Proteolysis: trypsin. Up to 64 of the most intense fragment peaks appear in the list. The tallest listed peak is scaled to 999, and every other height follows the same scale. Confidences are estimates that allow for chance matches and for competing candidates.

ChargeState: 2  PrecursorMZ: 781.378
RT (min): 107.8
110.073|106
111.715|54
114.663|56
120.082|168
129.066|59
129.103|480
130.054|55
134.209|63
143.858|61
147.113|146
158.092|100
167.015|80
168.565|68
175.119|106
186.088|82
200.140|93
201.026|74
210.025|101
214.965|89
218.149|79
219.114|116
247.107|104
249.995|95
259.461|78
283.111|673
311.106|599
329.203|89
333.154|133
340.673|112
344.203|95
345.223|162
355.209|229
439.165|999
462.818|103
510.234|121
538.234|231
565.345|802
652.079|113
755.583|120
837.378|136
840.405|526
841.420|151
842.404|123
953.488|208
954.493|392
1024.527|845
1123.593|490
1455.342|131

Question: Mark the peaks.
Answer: [(110.073, "Imm-H"), (129.103, "y1-H2O+"), (147.113, "y1+"), (200.140, "y2-H2O+"), (218.149, "y2+"), (247.107, "b2-CH4SO+"), (283.111, "a2+"), (311.106, "b2+"), (355.209, "y3+"), (439.165, "b3+"), (538.234, "b4+"), (565.345, "y5+"), (840.405, "y7+"), (953.488, "y8+"), (1024.527, "y9+"), (1123.593, "y10+")]

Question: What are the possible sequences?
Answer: M(ox)YQVAIC(cam)DPIHAK
How sure: 0.99